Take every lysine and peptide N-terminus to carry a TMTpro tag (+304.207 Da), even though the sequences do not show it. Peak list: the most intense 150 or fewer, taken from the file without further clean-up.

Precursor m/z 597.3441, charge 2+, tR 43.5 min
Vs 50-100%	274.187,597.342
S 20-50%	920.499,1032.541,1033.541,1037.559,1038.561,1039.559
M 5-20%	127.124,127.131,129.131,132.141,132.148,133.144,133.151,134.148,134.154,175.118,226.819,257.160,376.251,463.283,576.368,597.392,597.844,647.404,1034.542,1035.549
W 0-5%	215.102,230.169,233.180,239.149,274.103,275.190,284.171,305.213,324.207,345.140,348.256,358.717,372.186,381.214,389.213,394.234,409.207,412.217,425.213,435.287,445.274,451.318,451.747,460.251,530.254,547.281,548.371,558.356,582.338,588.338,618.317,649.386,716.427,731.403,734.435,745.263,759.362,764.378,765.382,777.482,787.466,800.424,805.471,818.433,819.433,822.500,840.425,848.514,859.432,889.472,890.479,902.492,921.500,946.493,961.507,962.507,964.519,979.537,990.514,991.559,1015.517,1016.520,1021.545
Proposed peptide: ASLASADVR [secure, 99%]
PTMs: only the fixed ones
Formula: C44[13C]7H89N13[15N]2O17
Calculated mass: 1192.6736 Da
Mass error: +0.0 ppm
Intensity explained: 70%
Backbone bonds with an ion: 8 of 8
Protein's organism: Bdellovibrio bacteriovorus
Order not shown by the fragments: none
Matched peaks: 175.118 (y1), 274.187 (y2), 389.213 (y3), 460.251 (y4), 547.281 (y5), 618.317 (y6), 731.403 (y7), 818.433 (y8), 376.251 (b1), 463.283 (b2), 576.368 (b3), 647.404 (b4), 734.435 (b5), 805.471 (b6), 920.499 (b7), 257.160 (y2-NH3), 372.186 (y3-NH3), 530.254 (y5-NH3), 800.424 (y8-H2O), 445.274 (b2-H2O), 558.356 (b3-H2O), 716.427 (b5-H2O), 787.466 (b6-H2O), 902.492 (b7-H2O), 348.256 (a1), 435.287 (a2), 548.371 (a3), 777.482 (a6), 588.338 (prec-H2O²⁺), 597.342 (prec²⁺), 215.102 (int DV), 274.103 (int SAD), 345.140 (int ASAD), 305.213 (intact tag), 127.124 (reporter), 127.131 (reporter), 129.131 (reporter), 132.141 (reporter), 132.148 (reporter), 133.144 (reporter), 133.151 (reporter), 134.148 (reporter), 134.154 (reporter), 275.190 (y2 M+1), 597.844 (prec²⁺ M+1), 819.433 (y8 M+1), 921.500 (b7 M+1)

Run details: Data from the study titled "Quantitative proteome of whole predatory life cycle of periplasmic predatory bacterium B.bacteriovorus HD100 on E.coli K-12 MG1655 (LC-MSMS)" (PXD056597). The specimen is from Bdellovibrio bacteriovorus HD100. Recorded for this sample: strain: HD100 and K-12 MG1655; material: cell pellet; genotype: wild type; medium: Ca/HEPES buffer. Peptides were generated by digestion with trypsin. The instrument in this experiment was Orbitrap Fusion Lumos.